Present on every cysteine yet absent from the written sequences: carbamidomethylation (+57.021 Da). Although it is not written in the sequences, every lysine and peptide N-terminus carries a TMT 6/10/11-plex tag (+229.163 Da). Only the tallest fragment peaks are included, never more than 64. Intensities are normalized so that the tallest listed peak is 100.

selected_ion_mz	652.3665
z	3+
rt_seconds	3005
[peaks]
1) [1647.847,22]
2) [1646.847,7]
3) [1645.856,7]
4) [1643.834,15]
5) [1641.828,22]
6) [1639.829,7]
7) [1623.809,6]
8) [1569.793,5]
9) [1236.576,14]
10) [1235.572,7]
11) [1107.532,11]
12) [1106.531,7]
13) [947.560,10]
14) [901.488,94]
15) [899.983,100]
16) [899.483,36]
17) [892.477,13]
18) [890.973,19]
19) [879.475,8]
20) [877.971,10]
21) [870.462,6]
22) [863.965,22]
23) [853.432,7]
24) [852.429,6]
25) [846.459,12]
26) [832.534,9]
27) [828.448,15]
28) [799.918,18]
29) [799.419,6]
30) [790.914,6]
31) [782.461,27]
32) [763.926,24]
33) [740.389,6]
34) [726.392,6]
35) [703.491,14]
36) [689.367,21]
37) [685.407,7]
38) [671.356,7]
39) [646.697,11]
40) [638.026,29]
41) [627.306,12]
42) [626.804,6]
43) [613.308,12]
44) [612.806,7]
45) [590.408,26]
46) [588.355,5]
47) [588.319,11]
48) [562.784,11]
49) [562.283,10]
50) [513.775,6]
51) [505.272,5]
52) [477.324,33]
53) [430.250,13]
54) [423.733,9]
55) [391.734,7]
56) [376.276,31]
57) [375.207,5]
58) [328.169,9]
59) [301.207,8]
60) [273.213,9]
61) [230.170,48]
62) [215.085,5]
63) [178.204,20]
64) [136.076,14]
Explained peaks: {"376.276": "y(1) +K", "477.324": "y(2) +T", "590.408": "y(3) +L", "703.491": "y(4) +L", "832.534": "y(5) +E", "947.560": "y(6) +D", "301.207": "b(1) +A", "430.250": "b(2) +E", "588.319": "b(4) +GT", "689.367": "b(5) +T", "852.429": "b(6) +Y", "562.283": "b(8)(2+) +RD", "626.804": "b(9)(2+) +E", "671.356": "b(5)-H2O", "1106.531": "b(8)-NH3", "1235.572": "b(9)-NH3", "273.213": "a(1)", "646.697": "prec-NH3(3+)", "136.076": "Y immonium", "230.170": "tag ion", "562.784": "b(8)(2+) isotope"}
ID: AEGTTYRDELLTK
Assignment confidence: firm, 99%
Modified residues: only the fixed ones
Formula: C80[13C]8H145N19[15N]2O28
Monoisotopic mass: 1954.0777 Da
Precursor mass error: -0.0 ppm
Bond coverage: 11 of 12
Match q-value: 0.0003
From protein: AP-3 complex subunit delta-1 (Ap3d1, O54774)
Order not shown by the fragments: G3-T4

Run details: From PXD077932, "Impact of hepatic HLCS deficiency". This sample is of Mus musculus origin. Sample conditions: run type: fraction series; material: liver; genotype: Hlcs floxed; time: 24 h fasted; tmt mix: eGFP-injected control and iCre-injected Hlcs liver knockout; fraction: 14. The proteins had been digested by trypsin. Instrument: Orbitrap Fusion Lumos; fragmentation: HCD.